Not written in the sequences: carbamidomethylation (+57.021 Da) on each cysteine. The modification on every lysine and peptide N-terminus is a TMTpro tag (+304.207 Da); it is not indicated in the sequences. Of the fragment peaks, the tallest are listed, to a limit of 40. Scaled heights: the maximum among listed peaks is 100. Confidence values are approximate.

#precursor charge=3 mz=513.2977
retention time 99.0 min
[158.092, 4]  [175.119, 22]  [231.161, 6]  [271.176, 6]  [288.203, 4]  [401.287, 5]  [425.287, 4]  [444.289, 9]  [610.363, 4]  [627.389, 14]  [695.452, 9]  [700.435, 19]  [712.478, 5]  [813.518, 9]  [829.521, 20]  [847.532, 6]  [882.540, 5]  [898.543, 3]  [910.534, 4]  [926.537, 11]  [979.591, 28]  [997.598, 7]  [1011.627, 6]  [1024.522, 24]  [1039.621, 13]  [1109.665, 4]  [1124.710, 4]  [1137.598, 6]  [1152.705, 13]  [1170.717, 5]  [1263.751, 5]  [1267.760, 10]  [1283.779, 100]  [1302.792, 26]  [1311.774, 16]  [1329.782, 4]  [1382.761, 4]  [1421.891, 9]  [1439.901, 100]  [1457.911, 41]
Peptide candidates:
1. RPS(ph)LGELLLR - 0.99
Chemical formula: C59[13C]7H118N17[15N]2O20P; Monoisotopic mass: 1536.8714 Da; Precursor mass error: -0.1 ppm; Explained intensity: 32%; Cleavages seen: 7 of 9; Organism: Mus musculus; Measured neutral mass: 1536.871 Da; Order taken from the database: P2-S3, G5-E6
Peaks accounted for:
175.119,y(1)
288.203,y(2)
401.287,y(3)
700.435,y(6)
813.518,y(7)
231.161,b(1)^2+
1024.522,b(6)
1137.598,b(7)
158.092,y(1)-NH3
271.176,y(2)-NH3
882.540,y(8)-H3PO4
979.591,y(9)-H3PO4
627.389,b(3)-H3PO4
926.537,b(6)-H3PO4
1039.621,b(7)-H3PO4
1152.705,b(8)-H3PO4

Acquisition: The biological source of the sample is Mus musculus. Sample conditions: material: chondrocytes; extract: phosphopeptide enriched (Fe-NTA); fraction: 04. Digestion: trypsin. The instrument used was Orbitrap Fusion Lumos.